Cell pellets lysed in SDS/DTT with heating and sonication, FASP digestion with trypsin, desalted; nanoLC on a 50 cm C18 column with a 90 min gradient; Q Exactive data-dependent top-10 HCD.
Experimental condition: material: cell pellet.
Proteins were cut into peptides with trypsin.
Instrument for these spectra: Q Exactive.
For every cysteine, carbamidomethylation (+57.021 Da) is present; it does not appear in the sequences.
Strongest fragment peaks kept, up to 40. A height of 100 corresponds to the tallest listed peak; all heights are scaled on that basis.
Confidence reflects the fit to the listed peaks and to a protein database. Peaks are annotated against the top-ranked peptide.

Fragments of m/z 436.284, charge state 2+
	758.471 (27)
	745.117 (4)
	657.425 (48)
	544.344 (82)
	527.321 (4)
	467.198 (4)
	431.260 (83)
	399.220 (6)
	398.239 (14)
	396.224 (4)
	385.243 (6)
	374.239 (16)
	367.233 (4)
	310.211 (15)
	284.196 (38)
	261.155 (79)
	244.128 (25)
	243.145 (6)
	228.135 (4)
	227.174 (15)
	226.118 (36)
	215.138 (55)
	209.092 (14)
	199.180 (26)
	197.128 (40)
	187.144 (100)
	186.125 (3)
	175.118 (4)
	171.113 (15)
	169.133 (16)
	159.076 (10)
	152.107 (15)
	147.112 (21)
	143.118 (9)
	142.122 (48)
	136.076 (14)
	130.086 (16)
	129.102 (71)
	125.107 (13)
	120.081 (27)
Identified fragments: 187.144 = a2; 431.260 = y4; 544.344 = y5; 261.155 = y2; 129.102 = y1-H2O; 215.138 = b2; 657.425 = y6; 197.128 = b2-H2O; 284.196 = internal-ILG; 758.471 = y7; 199.180 = internal-IL-CO; 244.128 = y2-NH3; 147.112 = y1; 374.239 = y3; 130.086 = y1-NH3; 171.113 = internal-LG; 310.211 = b3-H2O; 227.174 = internal-IL; 398.239 = internal-LGLN; 143.118 = internal-LG-CO; 385.243 = internal-TILG; 243.145 = y2-H2O; 228.135 = internal-LN; 527.321 = y5-NH3
Top candidate: LTILGLNK
Posterior probability: 99%
Modified residues: none | Molecular formula: C40H74N10O11 | Monoisotopic mass: 870.5539 Da | Intensity explained: 79% | Backbone bonds with an ion: 7 of 7 | From protein: Uncharacterized protein (HMPREF9195_02275, A0AA87NP16) | Protein positions: 247-254